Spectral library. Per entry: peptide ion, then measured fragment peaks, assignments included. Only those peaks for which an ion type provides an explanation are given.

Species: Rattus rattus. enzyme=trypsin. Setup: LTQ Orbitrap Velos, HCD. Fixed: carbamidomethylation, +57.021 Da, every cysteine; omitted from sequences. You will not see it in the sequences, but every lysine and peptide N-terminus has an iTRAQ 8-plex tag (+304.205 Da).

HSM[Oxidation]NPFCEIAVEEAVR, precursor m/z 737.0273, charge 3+
110.072 | 249 = imm(H)
133.043 | 170 = imm(C(cam))
143.118 | 141 = internal-AV-CO
158.093 | 136 = y1-NH3
171.113 | 111 = internal-AV
175.119 | 580 = y1
217.134 | 400 = internal-PF-CO
221.638 | 170 = b1^2
229.118 | 101 = internal-VE
245.129 | 122 = internal-PF
256.148 | 122 = b2-H2O^2
257.162 | 109 = y2-NH3
259.093 | 93 = internal-EE
262.086 | 161 = internal-M[Oxidation]N
265.154 | 304 = b2^2
274.189 | 81 = y2
290.081 | 258 = internal-CE
305.210 | 133 = whole tag
312.120 | 79 = internal-EEA-H2O
328.202 | 82 = y3-NH3
329.667 | 182 = b3-H2O^2
330.130 | 158 = internal-EEA
338.673 | 175 = b3^2
345.225 | 303 = y3
386.688 | 134 = b4-H2O^2
387.182 | 95 = b4-NH3^2
395.694 | 999 = b4^2
403.166 | 159 = internal-CEI
405.160 | 81 = internal-PFC
414.274 | 257 = a1
429.199 | 113 = internal-AVEE
442.269 | 545 = b1
444.220 | 451 = b5^2
474.268 | 330 = y4
511.295 | 83 = b2-H2O
529.303 | 154 = b2
603.311 | 229 = y5
702.381 | 338 = y6
726.383 | 352 = b4-CH4SO
773.419 | 664 = y7
790.382 | 395 = b4
886.502 | 316 = y8
1015.542 | 172 = y9
1175.574 | 226 = y10
Posterior probability: 99%

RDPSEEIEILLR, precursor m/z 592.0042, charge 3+
102.055 | 326 = imm(E)
112.087 | 110 = imm(R-NH3)
157.098 | 66 = internal-PS-CO
158.093 | 201 = y1-NH3
175.119 | 999 = y1
185.093 | 61 = internal-PS
199.181 | 157 = internal-IL-CO
215.139 | 185 = internal-EI-CO
227.176 | 128 = internal-IL
231.159 | 327 = b1^2
243.135 | 291 = internal-EI
259.093 | 67 = internal-EE
271.177 | 264 = y2-NH3
288.204 | 150 = y2
288.673 | 908 = b2^2
296.125 | 70 = internal-PSE-H2O
314.135 | 72 = internal-PSE
346.126 | 49 = internal-SEE
356.217 | 124 = internal-IEI
371.711 | 52 = b4-H2O^2
372.178 | 94 = internal-EEI
380.716 | 90 = b4^2
384.261 | 118 = y3-NH3
401.288 | 210 = y3
443.178 | 152 = internal-PSEE
445.237 | 315 = b5^2
461.309 | 78 = b1
500.754 | 56 = b6-H2O^2
509.759 | 928 = b6^2
514.372 | 411 = y4
559.312 | 616 = b2-NH3
566.301 | 279 = b7^2
576.338 | 319 = b2
625.404 | 79 = y5-H2O
630.822 | 432 = b8^2
643.416 | 427 = y5
685.304 | 59 = internal-PSEEIE
743.399 | 67 = b4-NH3
756.499 | 229 = y6
867.534 | 60 = y7-H2O
872.438 | 75 = b5-NH3
885.543 | 121 = y7
889.468 | 117 = b5
990.515 | 124 = a6
1014.581 | 60 = y8
1018.507 | 328 = b6
1101.623 | 53 = y9
1198.671 | 270 = y10
1260.637 | 106 = b8
Posterior probability: 99%